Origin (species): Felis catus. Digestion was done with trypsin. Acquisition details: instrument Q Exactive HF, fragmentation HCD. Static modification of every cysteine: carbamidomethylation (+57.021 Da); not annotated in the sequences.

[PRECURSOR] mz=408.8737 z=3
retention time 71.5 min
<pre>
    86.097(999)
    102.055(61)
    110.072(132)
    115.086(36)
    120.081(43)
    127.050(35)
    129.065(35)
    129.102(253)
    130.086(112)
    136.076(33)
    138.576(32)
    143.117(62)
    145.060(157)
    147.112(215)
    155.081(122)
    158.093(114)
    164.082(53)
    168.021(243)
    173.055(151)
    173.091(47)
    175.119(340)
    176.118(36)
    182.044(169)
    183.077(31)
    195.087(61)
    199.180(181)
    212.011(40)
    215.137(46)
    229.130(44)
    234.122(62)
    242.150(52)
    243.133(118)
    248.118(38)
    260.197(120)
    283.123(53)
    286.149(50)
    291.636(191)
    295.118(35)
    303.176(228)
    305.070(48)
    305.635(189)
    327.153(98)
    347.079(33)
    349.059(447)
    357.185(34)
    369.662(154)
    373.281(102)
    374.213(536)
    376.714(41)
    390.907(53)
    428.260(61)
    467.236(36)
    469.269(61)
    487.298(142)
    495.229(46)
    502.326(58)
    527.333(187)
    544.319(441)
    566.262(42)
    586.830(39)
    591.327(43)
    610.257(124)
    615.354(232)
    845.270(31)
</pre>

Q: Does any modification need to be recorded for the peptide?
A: The answer is yes: deamidation on N1.

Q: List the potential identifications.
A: N[+0.9840]GDKGHAGLAGAR (secure, 98%)

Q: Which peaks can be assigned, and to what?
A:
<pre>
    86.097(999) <L/I immonium>
    102.055(61) <?>
    110.072(132) <H immonium>
    115.086(36) <?>
    120.081(43) <?>
    127.050(35) <?>
    129.065(35) <AG internal>
    129.102(253) <?>
    130.086(112) <?>
    136.076(33) <?>
    138.576(32) <?>
    143.117(62) <?>
    145.060(157) <a2>
    147.112(215) <?>
    155.081(122) <?>
    158.093(114) <y1-NH3>
    164.082(53) <?>
    168.021(243) <?>
    173.055(151) <b2>
    173.091(47) <?>
    175.119(340) <y1>
    176.118(36) <?>
    182.044(169) <?>
    183.077(31) <?>
    195.087(61) <GH internal>
    199.180(181) <?>
    212.011(40) <?>
    215.137(46) <?>
    229.130(44) <y2-NH3>
    234.122(62) <?>
    242.150(52) <AGL internal>
    243.133(118) <?>
    248.118(38) <?>
    260.197(120) <?>
    283.123(53) <?>
    286.149(50) <y3-NH3>
    291.636(191) <?>
    295.118(35) <?>
    303.176(228) <y3>
    305.070(48) <?>
    305.635(189) <b6²⁺>
    327.153(98) <?>
    347.079(33) <?>
    349.059(447) <?>
    357.185(34) <y4-NH3>
    369.662(154) <b8²⁺>
    373.281(102) <?>
    374.213(536) <y4>
    376.714(41) <y8²⁺>
    390.907(53) <?>
    428.260(61) <?>
    467.236(36) <?>
    469.269(61) <y10²⁺>
    487.298(142) <y5>
    495.229(46) <?>
    502.326(58) <?>
    527.333(187) <?>
    544.319(441) <y6>
    566.262(42) <?>
    586.830(39) <?>
    591.327(43) <?>
    610.257(124) <b6>
    615.354(232) <y7>
    845.270(31) <?>
</pre>